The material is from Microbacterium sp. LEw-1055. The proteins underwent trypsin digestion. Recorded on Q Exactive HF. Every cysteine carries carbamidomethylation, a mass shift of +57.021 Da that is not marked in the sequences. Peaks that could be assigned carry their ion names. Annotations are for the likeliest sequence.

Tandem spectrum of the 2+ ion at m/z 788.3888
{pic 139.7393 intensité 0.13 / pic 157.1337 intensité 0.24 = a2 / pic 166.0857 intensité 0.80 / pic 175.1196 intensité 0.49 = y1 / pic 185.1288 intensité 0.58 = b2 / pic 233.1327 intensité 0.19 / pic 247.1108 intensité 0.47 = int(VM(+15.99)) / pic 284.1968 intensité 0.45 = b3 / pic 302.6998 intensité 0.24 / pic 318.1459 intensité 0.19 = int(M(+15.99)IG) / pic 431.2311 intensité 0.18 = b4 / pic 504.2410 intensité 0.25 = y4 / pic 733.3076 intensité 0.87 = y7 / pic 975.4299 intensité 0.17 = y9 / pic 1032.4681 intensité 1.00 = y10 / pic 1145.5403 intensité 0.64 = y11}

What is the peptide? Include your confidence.
AIVM(+15.99)IGEIGGDAEER
Posterior probability: 99%

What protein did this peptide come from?
Succinate--CoA ligase [ADP-forming] subunit alpha (sucD, A0A2T7W1D0, Microbacterium testaceum), residues 212 to 226; number of other genes with the same peptide: 1.